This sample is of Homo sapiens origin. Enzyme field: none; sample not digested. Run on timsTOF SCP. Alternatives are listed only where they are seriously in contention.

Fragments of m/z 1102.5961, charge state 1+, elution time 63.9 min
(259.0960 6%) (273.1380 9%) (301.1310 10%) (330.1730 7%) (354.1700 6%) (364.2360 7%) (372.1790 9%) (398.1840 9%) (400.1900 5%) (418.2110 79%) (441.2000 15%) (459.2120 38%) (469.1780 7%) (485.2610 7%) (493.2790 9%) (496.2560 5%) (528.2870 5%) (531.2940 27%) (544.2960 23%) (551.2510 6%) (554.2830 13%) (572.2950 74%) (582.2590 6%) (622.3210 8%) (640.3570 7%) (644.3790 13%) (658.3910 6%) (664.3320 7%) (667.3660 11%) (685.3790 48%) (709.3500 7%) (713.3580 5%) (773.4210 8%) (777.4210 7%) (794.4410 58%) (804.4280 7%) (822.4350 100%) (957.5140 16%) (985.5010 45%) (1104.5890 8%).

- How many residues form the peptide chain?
  9 residues.

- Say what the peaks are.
  y3 +HYV	418.2110
y4 +L	531.2940
y5 +L	644.3790
y6 +E	773.4210
b4	459.2120
b5 +L	572.2950
b6 +L	685.3790
b7 +H	822.4350
b8 +Y	985.5010
b4-H2O	441.2000
b5-H2O	554.2830
b6-H2O	667.3660
b7-H2O	804.4280
a5	544.2960
a7	794.4410
a8	957.5140
int(EE)	259.0960
int(HY-CO)	273.1380
int(HY)	301.1310
int(LEE-H2O)	354.1700
int(LLH)	364.2360
int(LEE)	372.1790
int(LEEL)	485.2610
int(ELLH)	493.2790

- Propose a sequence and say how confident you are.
  #1 SLEELLHYV	99%

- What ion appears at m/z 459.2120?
  Assignment for m/z 459.2120: b4, i.e. the first 4 residues (SLEE), charge 1+.